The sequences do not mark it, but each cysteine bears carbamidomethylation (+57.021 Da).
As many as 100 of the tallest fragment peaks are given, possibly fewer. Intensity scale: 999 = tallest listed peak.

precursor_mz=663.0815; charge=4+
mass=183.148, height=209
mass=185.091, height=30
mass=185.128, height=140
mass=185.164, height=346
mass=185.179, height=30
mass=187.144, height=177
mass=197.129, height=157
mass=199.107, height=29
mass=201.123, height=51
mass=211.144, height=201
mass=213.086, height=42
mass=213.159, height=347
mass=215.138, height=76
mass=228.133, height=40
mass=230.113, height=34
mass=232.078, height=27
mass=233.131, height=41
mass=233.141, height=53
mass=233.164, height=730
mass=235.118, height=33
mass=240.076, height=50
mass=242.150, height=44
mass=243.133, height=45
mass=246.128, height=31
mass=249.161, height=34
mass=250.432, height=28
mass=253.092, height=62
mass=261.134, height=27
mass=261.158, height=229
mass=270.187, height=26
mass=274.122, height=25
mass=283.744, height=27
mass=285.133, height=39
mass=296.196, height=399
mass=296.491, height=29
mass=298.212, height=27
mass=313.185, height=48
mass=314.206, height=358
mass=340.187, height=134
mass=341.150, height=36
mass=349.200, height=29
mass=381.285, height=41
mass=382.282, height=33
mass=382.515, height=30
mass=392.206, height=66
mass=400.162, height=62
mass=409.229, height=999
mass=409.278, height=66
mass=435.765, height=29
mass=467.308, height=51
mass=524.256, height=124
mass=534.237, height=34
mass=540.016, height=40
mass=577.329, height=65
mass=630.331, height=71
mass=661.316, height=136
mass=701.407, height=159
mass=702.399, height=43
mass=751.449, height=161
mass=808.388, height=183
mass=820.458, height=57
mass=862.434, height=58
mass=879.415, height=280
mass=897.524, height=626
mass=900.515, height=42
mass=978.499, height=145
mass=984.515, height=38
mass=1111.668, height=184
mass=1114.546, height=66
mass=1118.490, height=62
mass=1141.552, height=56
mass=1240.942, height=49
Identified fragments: 409.229 is y3 +PHR, 524.256 is y4 +D, 661.316 is y5 +H, 808.388 is y6 +F, 879.415 is y7 +A, 978.499 is y8 +V, 1141.552 is y9 +Y, 261.158 is b2 +FL, 392.206 is y3-NH3, 233.164 is a2, 400.162 is internal FHD
Suggested sequence: FLQTQDDRPFFLYVAFHDPHR (90%)
Modified residues: none | Formula: C125H173N33O32 | Bond coverage: 8 of 20 | Protein: N-sulphoglucosamine sulphohydrolase (SGSH, P51688) | Residues: 162-182 | Organism: Homo sapiens | Neutral mass: 2648.297 Da | Stretches of unproven order: F1-L2, Q3-L12, P19-R21

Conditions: The sample was obtained from Homo sapiens. Experimental condition: method: SILAC spike-in standard, Q Exactive LC-MS/MS. Protease used: trypsin. Peptides were fragmented with HCD.